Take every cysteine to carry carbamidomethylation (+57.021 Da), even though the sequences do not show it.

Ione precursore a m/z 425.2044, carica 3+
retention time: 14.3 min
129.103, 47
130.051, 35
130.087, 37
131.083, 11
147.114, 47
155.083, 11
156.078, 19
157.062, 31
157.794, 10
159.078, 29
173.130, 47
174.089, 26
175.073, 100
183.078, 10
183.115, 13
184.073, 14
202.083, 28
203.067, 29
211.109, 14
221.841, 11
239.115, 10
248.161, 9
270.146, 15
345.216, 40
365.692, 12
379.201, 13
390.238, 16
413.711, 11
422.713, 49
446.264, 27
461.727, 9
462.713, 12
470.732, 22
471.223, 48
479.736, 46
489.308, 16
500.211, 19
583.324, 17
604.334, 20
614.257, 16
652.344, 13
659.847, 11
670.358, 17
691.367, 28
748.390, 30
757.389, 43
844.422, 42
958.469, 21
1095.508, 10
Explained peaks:
| m/z | ion |
|---|---|
| 147.114 | y1 +K |
| 248.161 | y2 +T |
| 345.216 | y3 +P |
| 446.264 | y4 +T |
| 583.324 | y5 +H |
| 670.358 | y6 +S |
| 757.389 | y7 +S |
| 379.201 | y7^2 |
| 844.422 | y8 +S |
| 422.713 | y8^2 |
| 958.469 | y9 +N |
| 479.736 | y9^2 |
| 203.067 | b2 +DS |
| 129.103 | y1-H2O |
| 130.087 | y1-NH3 |
| 652.344 | y6-H2O |
| 413.711 | y8-H2O^2 |
| 470.732 | y9-H2O^2 |
| 471.223 | y9-NH3^2 |
| 175.073 | a2 |
| 174.089 | internal NS-CO |
| 184.073 | internal NS-H2O |
| 202.083 | internal NS |
| 239.115 | internal HT |
Sequence: DSINSSSHTPTK 99%
Mods: none; Precursor error: -2.5 ppm; Bond coverage: 10 of 11; Source protein: Uncharacterized protein LOC113498449 (LOC113498449, A0A7E5W0W7); Taxon: Trichoplusia ni; Order not fixed by the main ion series: D1-S2

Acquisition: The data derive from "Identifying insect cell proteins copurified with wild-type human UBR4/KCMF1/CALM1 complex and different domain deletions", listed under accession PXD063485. The biological material was derived from Trichoplusia ni. Recorded for this sample: strain: High Five cells; material: purified recombinant human UBR4/KCMF1/CALM1 complex with copurified insect proteins; extract: HisTrap affinity and size-exclusion purification. The proteins underwent trypsin digestion. How were the spectra acquired? On Orbitrap Exploris 480, using HCD.